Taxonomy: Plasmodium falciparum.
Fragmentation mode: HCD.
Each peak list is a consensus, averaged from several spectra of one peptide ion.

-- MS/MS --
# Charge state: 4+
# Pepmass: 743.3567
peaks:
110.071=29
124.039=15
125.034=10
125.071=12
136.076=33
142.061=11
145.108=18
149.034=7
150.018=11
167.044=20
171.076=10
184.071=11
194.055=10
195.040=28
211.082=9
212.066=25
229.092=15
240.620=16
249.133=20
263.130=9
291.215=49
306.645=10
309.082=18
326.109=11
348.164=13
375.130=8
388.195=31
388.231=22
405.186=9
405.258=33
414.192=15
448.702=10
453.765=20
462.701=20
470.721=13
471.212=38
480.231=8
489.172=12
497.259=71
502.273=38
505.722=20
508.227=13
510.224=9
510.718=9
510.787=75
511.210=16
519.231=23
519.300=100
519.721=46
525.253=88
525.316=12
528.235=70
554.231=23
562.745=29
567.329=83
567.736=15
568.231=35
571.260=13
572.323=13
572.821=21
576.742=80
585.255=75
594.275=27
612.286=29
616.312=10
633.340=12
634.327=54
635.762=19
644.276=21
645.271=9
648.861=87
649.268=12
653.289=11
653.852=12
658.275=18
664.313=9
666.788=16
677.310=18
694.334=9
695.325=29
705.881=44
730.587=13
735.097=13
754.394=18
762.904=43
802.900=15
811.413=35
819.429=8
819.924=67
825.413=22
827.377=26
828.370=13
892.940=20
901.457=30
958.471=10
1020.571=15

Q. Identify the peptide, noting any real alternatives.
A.
1. (itraq4)-ENHSTNNNNYNNNYINK(itraq4)DNNK(itraq4): confident, 99%

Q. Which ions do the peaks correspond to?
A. 110.071 (Imm-H), 136.076 (Imm-Y), 145.108 (cleaved tag), 229.092 (int NN), 263.130 (b3++), 291.215 (y1+), 306.645 (b4++), 348.164 (b5-H2O++), 388.195 (b2+), 388.231 (y2-NH3+), 405.186 (b6-H2O++), 405.258 (y2+), 414.192 (b6++), 453.765 (y5++), 462.701 (b7-NH3++), 471.212 (b7++), 497.259 (a3+), 502.273 (y3-NH3+), 508.227 (b3-NH3+), 510.787 (y6++), 519.231 (b8-H2O++), 519.300 (y3+), 519.721 (b8-NH3++), 525.253 (b3+), 528.235 (b8++), 567.329 (y7++), 576.742 (b9-NH3++), 585.255 (b9++), 594.275 (b4-H2O+), 612.286 (b4+), 616.312 (y4-H2O+), 634.327 (y4+), 648.861 (y8++), 658.275 (b10-NH3++), 666.788 (b10++), 695.325 (b5-H2O+), 705.881 (y9++), 754.394 (y10-NH3++), 762.904 (y10++), 811.413 (y11-NH3++), 819.924 (y11++), 827.377 (b6+), 828.370 (b6+ M+1), 892.940 (y12-NH3++), 901.457 (y12++), 958.471 (y13++), 1020.571 (y6+)

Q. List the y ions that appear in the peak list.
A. y1, y2, y3, y4, y5, y6, y7, y8, y9, y10, y11, y12 and y13.

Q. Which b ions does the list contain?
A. b2, b3, b4, b6, b7, b8, b9 and b10.

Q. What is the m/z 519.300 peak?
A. mz=519.300; ion=y3+; description=the last 3 residues (NNK), charge 1+